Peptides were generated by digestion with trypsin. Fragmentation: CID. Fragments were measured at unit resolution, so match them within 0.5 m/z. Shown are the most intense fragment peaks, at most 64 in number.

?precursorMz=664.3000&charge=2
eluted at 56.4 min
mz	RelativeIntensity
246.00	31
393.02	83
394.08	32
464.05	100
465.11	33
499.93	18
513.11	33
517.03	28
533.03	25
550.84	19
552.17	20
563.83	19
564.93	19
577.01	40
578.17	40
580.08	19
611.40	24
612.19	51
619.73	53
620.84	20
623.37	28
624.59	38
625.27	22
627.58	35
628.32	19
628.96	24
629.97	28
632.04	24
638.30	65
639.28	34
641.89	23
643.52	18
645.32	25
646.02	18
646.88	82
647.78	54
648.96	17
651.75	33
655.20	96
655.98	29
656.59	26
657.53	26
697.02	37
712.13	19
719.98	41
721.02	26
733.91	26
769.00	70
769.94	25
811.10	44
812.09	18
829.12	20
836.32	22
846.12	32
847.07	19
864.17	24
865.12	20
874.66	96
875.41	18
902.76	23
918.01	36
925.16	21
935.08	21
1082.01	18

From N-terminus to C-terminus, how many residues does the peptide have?
12 residues long.

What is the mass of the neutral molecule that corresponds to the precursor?
1326.585 Da, calculated as (m/z − 1.00728) × 2.

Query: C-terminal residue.
R (arginine).

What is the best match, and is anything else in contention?
GDDDNFSLAFAR (almost certain, 99%)

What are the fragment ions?
464.05 = y4, 655.20 = parent-18^2, 393.02 = y3, 811.10 = y7, 578.17 = y10^2, 465.11 = y4 M+1, 846.12 = b8-18, 246.00 = y2, 517.03 = b5, 864.17 = b8, 935.08 = b9, 847.07 = b8-18 M+1, 499.93 = b5-17, 812.09 = y7 M+1, 646.02 = b6-18

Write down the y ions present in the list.
y2, y3, y4, y7 and y10.

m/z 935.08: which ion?
m/z 935.08 corresponds to b9, i.e. the first 9 residues (GDDDNFSLA), charge 1+.

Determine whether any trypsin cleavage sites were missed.
There are none.